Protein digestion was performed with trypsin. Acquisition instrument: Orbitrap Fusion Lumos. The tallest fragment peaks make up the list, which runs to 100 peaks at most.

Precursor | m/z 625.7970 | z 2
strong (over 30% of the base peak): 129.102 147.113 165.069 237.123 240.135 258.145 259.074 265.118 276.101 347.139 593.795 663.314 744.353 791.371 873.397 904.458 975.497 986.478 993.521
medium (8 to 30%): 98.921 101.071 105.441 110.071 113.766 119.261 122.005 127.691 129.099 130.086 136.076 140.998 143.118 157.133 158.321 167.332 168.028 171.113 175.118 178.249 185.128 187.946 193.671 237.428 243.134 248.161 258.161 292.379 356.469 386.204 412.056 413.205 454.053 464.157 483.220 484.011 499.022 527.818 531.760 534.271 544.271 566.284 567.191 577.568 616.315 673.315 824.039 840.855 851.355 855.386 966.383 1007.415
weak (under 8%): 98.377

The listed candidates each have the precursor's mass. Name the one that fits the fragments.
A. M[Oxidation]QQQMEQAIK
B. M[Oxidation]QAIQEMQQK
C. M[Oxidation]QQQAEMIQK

Answer B: M[Oxidation]QAIQEMQQK.

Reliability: very strong, 99%
Identified fragments: y1-H2O+ at 129.10, y8+ at 975.50, precursor-CH4SO++ at 593.80, b2+ at 276.10, b3+ at 347.14, y5+ at 663.31, y6+ at 791.37, y7+ at 904.46, y1+ at 147.11, b2-NH3+ at 259.07, y2-NH3+ at 258.15, y4+ at 534.27, y1-NH3+ at 130.09, y3-NH3+ at 386.20, immonium Q at 101.07